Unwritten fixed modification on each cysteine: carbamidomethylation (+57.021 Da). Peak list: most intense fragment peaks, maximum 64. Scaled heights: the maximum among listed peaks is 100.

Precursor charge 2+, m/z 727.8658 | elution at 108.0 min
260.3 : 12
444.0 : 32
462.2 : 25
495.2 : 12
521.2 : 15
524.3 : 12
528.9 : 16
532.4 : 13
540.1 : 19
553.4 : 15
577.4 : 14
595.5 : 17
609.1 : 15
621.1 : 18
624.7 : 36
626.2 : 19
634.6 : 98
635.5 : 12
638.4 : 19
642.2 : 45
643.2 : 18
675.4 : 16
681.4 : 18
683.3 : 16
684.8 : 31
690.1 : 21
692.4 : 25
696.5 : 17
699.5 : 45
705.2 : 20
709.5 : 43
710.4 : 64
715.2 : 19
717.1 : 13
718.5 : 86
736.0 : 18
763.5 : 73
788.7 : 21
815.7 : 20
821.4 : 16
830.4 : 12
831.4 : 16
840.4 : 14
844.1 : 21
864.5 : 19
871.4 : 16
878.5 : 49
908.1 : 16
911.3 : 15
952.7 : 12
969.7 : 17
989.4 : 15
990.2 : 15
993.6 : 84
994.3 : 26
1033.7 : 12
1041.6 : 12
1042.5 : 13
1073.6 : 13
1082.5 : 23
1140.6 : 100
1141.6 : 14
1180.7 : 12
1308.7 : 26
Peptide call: GEKFDDENFILK
Conf.: almost certain
PTMs: none
Mass error: +5.6 ppm
Matched intensity: 42%
Bond coverage: 9 of 11
Order not fixed by the main ion series: E2-K3, N8-F9
Identified fragments: y2 (260.3), b4 (462.2), b5 (577.4), y5 or y10 2+ (634.6), b6 (692.4), y11 2+ (699.5), precursor-H2O 2+ (718.5), y6 (763.5), b7 (821.4), y7 (878.5), y8 (993.6), b9 (1082.5), y9 (1140.6), y9 M+1 (1141.6), b11 (1308.7)

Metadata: The analysed material came from Canis lupus familiaris. Sample details: strain: MDCK; material: extracellular vesicles from conditioned medium; medium: MEM with 5% exosome-depleted FBS; extract: ultracentrifugation pellet, tryptic digest. Proteins were cut into peptides with trypsin. Run on LTQ Orbitrap Elite. Expect fragment mass errors of up to 0.5 m/z.